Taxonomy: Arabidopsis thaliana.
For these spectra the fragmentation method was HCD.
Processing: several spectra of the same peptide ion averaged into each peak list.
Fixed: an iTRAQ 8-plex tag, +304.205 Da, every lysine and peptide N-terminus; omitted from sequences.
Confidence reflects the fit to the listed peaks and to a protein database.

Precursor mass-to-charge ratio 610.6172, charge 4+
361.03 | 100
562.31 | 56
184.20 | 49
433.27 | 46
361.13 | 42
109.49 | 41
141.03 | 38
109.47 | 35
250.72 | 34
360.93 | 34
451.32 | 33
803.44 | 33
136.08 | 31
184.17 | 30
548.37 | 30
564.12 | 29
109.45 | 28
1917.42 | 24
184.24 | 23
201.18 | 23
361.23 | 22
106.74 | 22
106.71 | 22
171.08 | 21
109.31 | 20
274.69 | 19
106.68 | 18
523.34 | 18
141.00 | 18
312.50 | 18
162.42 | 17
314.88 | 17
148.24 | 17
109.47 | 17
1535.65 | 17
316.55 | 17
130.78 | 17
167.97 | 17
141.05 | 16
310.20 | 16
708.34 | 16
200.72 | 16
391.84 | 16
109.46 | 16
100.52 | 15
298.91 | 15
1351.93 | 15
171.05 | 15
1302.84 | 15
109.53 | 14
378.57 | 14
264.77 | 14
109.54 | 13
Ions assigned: 451.32 y(1)+ +K, 548.37 y(2)+ +P, 274.69 y(2)++, 433.27 b(1)+ +Q, 562.31 b(2)+ +E, 803.44 b(4)+ +LQ
Best hit: QELQLGSFPTILLFPK, highly likely
Mods: only the fixed ones
Calculated monoisotopic mass: 2438.4398 Da
Intensity explained: 16%
Source protein: 5'-adenylylsulfate reductase 2, chloroplastic (APR2, P92981)
Location: 413-428